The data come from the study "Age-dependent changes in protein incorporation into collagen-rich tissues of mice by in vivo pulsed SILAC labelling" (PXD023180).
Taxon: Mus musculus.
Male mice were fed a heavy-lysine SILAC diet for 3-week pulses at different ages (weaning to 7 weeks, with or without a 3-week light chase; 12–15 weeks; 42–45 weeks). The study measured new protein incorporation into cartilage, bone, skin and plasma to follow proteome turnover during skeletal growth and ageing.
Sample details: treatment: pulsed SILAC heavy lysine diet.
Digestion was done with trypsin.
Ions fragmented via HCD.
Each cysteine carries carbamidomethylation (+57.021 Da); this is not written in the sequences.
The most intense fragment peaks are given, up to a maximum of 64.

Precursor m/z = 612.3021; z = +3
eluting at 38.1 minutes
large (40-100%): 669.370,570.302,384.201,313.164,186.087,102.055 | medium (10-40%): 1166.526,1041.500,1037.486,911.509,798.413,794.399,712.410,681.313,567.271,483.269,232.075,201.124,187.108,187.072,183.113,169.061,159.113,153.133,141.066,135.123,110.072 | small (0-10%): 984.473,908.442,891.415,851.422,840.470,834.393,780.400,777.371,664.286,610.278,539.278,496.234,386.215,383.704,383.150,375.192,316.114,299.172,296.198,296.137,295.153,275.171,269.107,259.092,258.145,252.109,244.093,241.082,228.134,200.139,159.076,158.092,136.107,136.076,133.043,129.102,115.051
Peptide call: ANLMHNLGGEEVSVACK[+6.0201]
Certainty: 99%
PTMs: a heavy SILAC label on K17 | Elemental formula: C69[13C]6H125N23O26S2 | Backbone bonds with an ion: 14 of 16 | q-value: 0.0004
Fragment ions:
* 153.133 = y1+
* 313.164 = y2+
* 384.201 = y3+
* 483.269 = y4+
* 570.302 = y5+
* 669.370 = y6+
* 798.413 = y7+
* 984.473 = y9+
* 1041.500 = y10+
* 186.087 = b2+
* 299.172 = b3+
* 567.271 = b5+
* 681.313 = b6+
* 794.399 = b7+
* 851.422 = b8+
* 908.442 = b9+
* 1037.486 = b10+
* 1166.526 = b11+
* 135.123 = y1-H2O+
* 136.107 = y1-NH3+
* 295.153 = y2-H2O+
* 296.137 = y2-NH3+
* 780.400 = y7-H2O+
* 169.061 = b2-NH3+
* 664.286 = b6-NH3+
* 777.371 = b7-NH3+
* 834.393 = b8-NH3+
* 891.415 = b9-NH3+
* 158.092 = a2+
* 539.278 = a5+
* 115.051 = internal GG
* 159.076 = internal GE-CO
* 159.113 = internal VS-CO
* 187.072 = internal GE
* 187.108 = internal VS
* 200.139 = internal NL-CO
* 228.134 = internal NL
* 232.075 = internal AC
* 241.082 = internal EE-H2O
* 244.093 = internal GGE
* 252.109 = internal HN
* 258.145 = internal SVA
* 259.092 = internal EE
* 269.107 = internal MH
* 316.114 = internal GEE
* 383.150 = internal MHN
* 496.234 = internal NLMH
* 102.055 = imm E
* 110.072 = imm H
* 133.043 = imm C(cam)